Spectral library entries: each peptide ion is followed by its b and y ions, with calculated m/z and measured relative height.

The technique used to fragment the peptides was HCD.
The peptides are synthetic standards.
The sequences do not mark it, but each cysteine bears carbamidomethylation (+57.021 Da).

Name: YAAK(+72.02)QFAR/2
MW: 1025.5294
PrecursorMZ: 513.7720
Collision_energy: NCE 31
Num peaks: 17
175.119 46 y1
235.108 68 b2
246.156 10 y2
306.145 9 b3
361.203 14 y5²⁺
393.224 21 y3
396.722 11 y6²⁺
426.716 1 b7²⁺
432.240 7 y7²⁺
506.261 6 b4
521.283 48 y4
634.320 1 b5
721.399 34 y5
781.388 2 b6
792.436 100 y6
852.425 1 b7
863.473 51 y7

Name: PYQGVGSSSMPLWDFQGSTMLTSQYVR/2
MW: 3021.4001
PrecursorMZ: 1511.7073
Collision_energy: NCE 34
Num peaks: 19
175.119 67 y1
261.123 83 b2
274.187 21 y2
389.182 100 b3
437.251 21 y3
446.203 93 b4
545.272 42 b5
565.309 28 y4
652.341 38 y5
753.389 63 y6
866.473 33 y7
997.514 22 y8
1098.561 25 y9
1185.593 16 y10
1242.615 74 y11
1370.673 45 y12
1517.742 64 y13
1632.769 27 y14
1818.848 19 y15

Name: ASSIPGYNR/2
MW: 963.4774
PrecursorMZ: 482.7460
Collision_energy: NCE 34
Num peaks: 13
159.076 5 b2
175.119 10 y1
246.108 4 b3
289.162 2 y2
303.653 16 y5²⁺
359.193 1 b4
360.195 1 y6²⁺
452.225 2 y3
509.247 8 y4
606.299 100 y5
719.383 2 y6
806.416 8 y7
893.448 1 y8

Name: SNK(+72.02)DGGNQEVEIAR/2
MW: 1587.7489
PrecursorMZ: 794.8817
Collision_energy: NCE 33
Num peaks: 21
175.119 23 y1
202.082 11 b2
246.156 32 y2
359.240 26 y3
402.198 35 b3
488.283 39 y4
517.225 5 b4
574.247 2 b5
587.351 29 y5
672.307 1 b12²⁺
694.344 7 y12²⁺
716.394 24 y6
745.311 2 b7
844.452 19 y7
873.370 1 b8
958.495 23 y8
1002.412 1 b9
1015.517 22 y9
1072.538 88 y10
1187.565 100 y11
1387.681 13 y12

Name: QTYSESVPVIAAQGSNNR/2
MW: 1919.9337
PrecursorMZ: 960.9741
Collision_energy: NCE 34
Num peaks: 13
175.119 43 y1
230.114 6 b2
393.177 3 b3
547.258 3 y5
675.317 4 y6
746.354 7 y7
817.391 11 y8
930.475 8 y9
1126.596 100 y11
1225.665 6 y12
1312.697 13 y13
1441.739 3 y14
1528.771 7 y15

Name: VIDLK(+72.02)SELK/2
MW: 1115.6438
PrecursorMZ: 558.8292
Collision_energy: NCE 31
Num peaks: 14
147.113 22 y1
213.160 30 b2
260.197 34 y2
321.197 1 b5²⁺
328.187 14 b3
389.239 10 y3
395.239 3 y6²⁺
429.234 17 b7²⁺
476.271 24 y4
509.295 1 y8²⁺
676.388 15 y5
789.472 10 y6
904.499 100 y7
1017.583 14 y8

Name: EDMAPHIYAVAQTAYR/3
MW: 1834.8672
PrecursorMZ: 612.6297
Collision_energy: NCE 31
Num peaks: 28
175.119 54 y1
245.077 21 b2
255.637 12 y4²⁺
319.666 3 y5²⁺
338.182 63 y2
376.117 2 b3
409.219 30 y3
447.154 4 b4
510.267 100 y4
514.729 2 b9²⁺
544.207 8 b5
638.326 60 y5
646.841 3 y11²⁺
681.266 14 b6
695.367 11 y12²⁺
709.363 87 y6
730.886 17 y13²⁺
794.350 5 b7
796.406 1 y14²⁺
808.431 29 y7
853.920 2 y15²⁺
879.468 24 y8
957.413 4 b8
1028.451 23 b9
1042.532 15 y9
1127.519 8 b10
1155.616 15 y10
1292.675 2 y11

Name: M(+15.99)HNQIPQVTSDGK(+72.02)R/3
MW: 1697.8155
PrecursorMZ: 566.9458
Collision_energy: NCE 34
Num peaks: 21
175.119 24 y1
264.105 3 b4²⁺
285.102 17 b2
320.647 3 b5²⁺
368.185 3 y6²⁺
369.174 6 b6²⁺
375.235 1 y2
399.145 12 b3
432.257 50 y3
433.203 5 b7²⁺
527.203 58 b4
530.275 13 y9²⁺
547.283 19 y4
634.315 45 y5
640.287 78 b5
735.363 100 y6
834.432 49 y7
865.398 14 b7
962.490 14 y8
964.467 3 b8
1059.543 19 y9